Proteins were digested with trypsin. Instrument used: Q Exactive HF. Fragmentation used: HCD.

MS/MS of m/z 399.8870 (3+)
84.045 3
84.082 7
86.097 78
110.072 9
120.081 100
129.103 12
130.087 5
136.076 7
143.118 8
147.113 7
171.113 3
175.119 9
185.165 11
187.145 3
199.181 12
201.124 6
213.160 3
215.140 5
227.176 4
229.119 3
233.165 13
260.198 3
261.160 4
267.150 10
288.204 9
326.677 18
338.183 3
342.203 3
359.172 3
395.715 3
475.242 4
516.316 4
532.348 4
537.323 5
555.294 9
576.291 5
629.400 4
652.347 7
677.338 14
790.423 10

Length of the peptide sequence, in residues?
Residue count: 9.

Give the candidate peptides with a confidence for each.
FFILTTHYR - 0.99

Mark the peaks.
86.097 is imm(L/I), 110.072 is imm(H), 120.081 is imm(F), 136.076 is imm(Y), 175.119 is y1, 187.145 is internal-LT-CO, 199.181 is internal-IL-CO, 215.140 is internal-LT, 227.176 is internal-IL, 233.165 is internal-FI-CO, 261.160 is internal-FI, 267.150 is a2, 338.183 is y2, 395.715 is y6++, 475.242 is y3, 576.291 is y4, 677.338 is y5, 790.423 is y6

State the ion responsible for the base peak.
The peak at m/z 120.081 is the ion imm(F), which here means the immonium ion of phenylalanine.

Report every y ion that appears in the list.
y1, y2, y3, y4, y5 and y6.